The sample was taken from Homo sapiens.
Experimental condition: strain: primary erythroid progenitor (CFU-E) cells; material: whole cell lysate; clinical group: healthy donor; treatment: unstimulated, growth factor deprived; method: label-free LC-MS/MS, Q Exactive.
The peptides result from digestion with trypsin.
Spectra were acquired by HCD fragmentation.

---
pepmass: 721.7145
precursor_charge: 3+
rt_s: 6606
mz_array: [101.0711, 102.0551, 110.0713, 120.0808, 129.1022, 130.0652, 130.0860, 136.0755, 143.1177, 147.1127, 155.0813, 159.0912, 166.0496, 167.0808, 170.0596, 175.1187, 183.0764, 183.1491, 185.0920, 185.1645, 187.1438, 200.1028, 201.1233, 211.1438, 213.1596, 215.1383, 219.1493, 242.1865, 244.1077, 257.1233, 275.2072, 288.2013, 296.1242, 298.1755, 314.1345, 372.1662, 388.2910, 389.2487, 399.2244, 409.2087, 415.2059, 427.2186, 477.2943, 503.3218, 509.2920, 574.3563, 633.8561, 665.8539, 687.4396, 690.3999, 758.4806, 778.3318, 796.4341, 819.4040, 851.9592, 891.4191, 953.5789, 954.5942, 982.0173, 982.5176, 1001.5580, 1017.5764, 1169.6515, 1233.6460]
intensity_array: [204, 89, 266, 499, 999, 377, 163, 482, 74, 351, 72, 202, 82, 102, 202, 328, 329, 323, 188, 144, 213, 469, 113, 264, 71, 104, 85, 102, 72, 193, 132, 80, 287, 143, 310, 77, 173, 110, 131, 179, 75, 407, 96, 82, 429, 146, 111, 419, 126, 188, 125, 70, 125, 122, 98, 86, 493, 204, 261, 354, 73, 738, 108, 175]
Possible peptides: {"AQGWQGLKEYDQALADLKK selected as M+1": "90%"}
Calculated mass: 2161.1168 Da | Explained intensity: 38% | From protein: Peptidyl-prolyl cis-trans isomerase D (PPID, Q08752) | Organism: Homo sapiens
Explained peaks:
- 129.1022: y1-H2O
- 136.0755: imm(Y)
- 200.1028: b2
- 982.5176: y17^2 M+1
- 147.1127: y1
- 183.0764: b2-NH3
- 982.0173: y17^2
- 101.0711: imm(Q)
- 159.0912: imm(W)
- 257.1233: b3
- 388.2910: y3
- 130.0860: y1-NH3
- 574.3563: y5
- 275.2072: y2
- 687.4396: y6
- 796.4341: y14^2
- 758.4806: y7
- 851.9592: y15-NH3^2
- 102.0551: imm(E)
- 503.3218: y4
- 372.1662: internal-QGW
- 1001.5580: y9